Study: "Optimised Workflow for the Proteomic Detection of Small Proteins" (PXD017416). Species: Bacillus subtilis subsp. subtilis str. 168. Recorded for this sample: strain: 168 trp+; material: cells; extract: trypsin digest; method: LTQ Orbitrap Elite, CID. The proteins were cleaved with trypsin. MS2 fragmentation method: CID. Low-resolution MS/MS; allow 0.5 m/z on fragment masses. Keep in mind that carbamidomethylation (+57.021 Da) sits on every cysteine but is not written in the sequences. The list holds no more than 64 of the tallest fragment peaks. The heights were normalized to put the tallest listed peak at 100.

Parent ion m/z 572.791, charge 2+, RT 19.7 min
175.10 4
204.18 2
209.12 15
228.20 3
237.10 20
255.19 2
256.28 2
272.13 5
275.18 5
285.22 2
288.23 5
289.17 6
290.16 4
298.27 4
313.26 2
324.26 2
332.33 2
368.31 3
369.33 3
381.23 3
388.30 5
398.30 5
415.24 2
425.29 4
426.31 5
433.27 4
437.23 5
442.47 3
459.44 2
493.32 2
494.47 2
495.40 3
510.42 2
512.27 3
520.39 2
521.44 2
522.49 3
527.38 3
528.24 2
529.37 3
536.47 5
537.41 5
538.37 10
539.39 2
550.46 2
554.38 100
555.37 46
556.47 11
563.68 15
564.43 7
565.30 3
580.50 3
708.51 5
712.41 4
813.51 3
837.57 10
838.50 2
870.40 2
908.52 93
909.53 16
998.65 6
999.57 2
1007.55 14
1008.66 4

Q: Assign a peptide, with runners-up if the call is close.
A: HVAEQFTGQK
Confidence: 0.99
Alternative assignments: none close

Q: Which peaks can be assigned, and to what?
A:
209.12  a2
237.10  b2
275.18  y2
332.33  y3
415.24  y4-18
433.27  y4
437.23  b4
563.68  precursor-18^2+
580.50  y5
708.51  y6
712.41  b6
813.51  b7
837.57  y7
838.50  y7 13C
870.40  b8
908.52  y8
909.53  y8 13C
998.65  b9
999.57  b9 13C
1007.55  y9
1008.66  y9 13C